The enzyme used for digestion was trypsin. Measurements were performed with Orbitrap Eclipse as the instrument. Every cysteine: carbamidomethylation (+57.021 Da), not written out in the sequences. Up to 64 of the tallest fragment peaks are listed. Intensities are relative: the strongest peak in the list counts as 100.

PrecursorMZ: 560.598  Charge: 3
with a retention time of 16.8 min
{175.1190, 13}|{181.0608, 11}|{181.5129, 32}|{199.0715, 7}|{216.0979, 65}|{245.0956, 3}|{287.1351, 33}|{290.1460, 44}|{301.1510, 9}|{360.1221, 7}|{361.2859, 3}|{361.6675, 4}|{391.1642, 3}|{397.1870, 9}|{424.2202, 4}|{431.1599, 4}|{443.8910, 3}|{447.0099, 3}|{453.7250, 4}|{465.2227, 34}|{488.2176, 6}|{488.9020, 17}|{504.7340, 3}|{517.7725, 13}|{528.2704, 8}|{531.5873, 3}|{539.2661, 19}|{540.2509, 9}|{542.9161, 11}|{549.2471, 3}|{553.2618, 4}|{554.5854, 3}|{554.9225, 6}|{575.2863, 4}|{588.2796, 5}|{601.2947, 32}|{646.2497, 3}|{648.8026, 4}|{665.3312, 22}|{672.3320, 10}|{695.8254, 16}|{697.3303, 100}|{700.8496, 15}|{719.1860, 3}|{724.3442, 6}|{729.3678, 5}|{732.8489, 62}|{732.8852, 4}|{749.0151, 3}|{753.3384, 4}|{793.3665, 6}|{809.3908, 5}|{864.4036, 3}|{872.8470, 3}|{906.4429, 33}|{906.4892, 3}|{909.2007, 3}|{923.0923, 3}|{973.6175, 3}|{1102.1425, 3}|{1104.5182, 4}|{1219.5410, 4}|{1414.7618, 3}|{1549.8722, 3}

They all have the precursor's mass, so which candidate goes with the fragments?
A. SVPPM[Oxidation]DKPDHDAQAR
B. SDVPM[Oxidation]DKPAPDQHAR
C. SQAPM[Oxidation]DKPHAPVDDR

Option C, SQAPM[Oxidation]DKPHAPVDDR.

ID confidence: near certain
Ions assigned: {"175.1190": "y1 +R", "290.1460": "y2 +D", "601.2947": "y5 +PVD", "301.1510": "y5(2+)", "672.3320": "y6 +A", "809.3908": "y7 +H", "906.4429": "y8 +P", "453.7250": "y8(2+)", "517.7725": "y9(2+) +K", "575.2863": "y10(2+) +D", "648.8026": "y11(2+) +M[Oxidation]", "697.3303": "y12(2+) +P", "465.2227": "y12(3+)", "732.8489": "y13(2+) +A", "488.9020": "y13(3+)", "531.5873": "y14(3+) +Q", "216.0979": "b2 +SQ", "287.1351": "b3 +A", "646.2497": "b6 +PM[Oxidation]D", "504.7340": "b9(2+) +KPH", "540.2509": "b10(2+) +A", "695.8254": "b13(2+) +PVD", "753.3384": "b14(2+) +D", "665.3312": "y12-CH4SO(2+)", "700.8496": "y13-CH4SO(2+)", "199.0715": "b2-NH3", "539.2661": "precursor-CH4SO(3+)", "554.9225": "precursor-NH3(3+)", "245.0956": "int PM[Oxidation]", "360.1221": "int PM[Oxidation]D", "391.1642": "int M[Oxidation]DK", "431.1599": "int APM[Oxidation]D", "488.2176": "int PM[Oxidation]DK"}